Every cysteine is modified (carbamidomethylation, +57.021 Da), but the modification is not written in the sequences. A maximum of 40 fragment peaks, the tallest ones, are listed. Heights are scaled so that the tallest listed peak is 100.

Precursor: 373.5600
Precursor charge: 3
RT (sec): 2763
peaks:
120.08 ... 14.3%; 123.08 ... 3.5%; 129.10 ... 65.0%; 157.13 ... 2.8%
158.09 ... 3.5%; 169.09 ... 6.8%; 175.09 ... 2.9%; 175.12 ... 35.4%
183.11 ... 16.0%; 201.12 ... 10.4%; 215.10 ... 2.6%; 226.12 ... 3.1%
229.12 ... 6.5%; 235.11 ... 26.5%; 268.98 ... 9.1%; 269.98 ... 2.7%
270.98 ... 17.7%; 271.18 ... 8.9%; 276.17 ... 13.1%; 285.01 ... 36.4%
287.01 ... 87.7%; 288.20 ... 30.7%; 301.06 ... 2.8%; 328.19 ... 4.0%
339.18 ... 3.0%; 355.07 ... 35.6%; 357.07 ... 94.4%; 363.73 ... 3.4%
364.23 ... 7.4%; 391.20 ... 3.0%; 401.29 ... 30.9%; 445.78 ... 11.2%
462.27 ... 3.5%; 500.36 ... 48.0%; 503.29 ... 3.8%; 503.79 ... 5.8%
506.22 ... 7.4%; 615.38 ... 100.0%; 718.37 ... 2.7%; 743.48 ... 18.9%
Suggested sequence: LDFKDVLLR (0.90)
PTMs: none
Chemical formula: C52H87N13O14
Precursor error: +7.7 ppm
Matched intensity: 45%
Neutral mass: 1117.658 Da
Peak annotations:
120.08	imm. F
158.09	y1-NH3
175.12	y1
201.12	a2
215.10	internal DV
229.12	b2
271.18	y2-NH3
276.17	internal FK
288.20	y2
328.19	internal DVL
363.73	y6-NH3^2+
391.20	internal DFK
401.29	y3
445.78	y7^2+
500.36	y4
503.29	y8^2+
506.22	internal DFKD
615.38	y5
743.48	y6

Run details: The sample derives from Homo sapiens. Enzymatic digestion was performed using trypsin. Peptides were fragmented with HCD.